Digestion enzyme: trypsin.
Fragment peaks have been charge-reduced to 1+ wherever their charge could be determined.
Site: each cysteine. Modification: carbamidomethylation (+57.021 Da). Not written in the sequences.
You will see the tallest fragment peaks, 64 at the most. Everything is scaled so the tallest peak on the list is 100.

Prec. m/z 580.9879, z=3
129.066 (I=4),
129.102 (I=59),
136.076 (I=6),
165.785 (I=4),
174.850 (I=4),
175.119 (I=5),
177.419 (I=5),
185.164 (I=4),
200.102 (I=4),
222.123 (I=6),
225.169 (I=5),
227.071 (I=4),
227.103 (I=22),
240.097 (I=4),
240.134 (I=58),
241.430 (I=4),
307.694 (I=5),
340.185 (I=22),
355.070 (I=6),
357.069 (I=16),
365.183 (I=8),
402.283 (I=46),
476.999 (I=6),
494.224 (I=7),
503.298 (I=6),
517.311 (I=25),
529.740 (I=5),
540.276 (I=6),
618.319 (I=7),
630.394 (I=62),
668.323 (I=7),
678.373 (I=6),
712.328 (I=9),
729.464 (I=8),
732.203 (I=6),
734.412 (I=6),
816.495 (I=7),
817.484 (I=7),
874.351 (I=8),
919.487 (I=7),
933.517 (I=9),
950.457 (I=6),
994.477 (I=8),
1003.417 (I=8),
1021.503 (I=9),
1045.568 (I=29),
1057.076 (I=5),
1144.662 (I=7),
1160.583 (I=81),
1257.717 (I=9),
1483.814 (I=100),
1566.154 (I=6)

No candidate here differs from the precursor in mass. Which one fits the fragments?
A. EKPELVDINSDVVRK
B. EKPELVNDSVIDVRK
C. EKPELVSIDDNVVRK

B (EKPELVNDSVIDVRK).

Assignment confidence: 99%
Annotated peaks: 402.283 -> y3+; 517.311 -> y4+; 630.394 -> y5+; 729.464 -> y6+; 816.495 -> y7+; 1045.568 -> y9+; 1257.717 -> y11+; 1483.814 -> y13+; 129.102 -> y1-H2O+; 240.134 -> b2-H2O+; 340.185 -> b6-NH3++; 994.477 -> b9-H2O+; 227.103 -> internal-PE; 668.323 -> internal-PELVND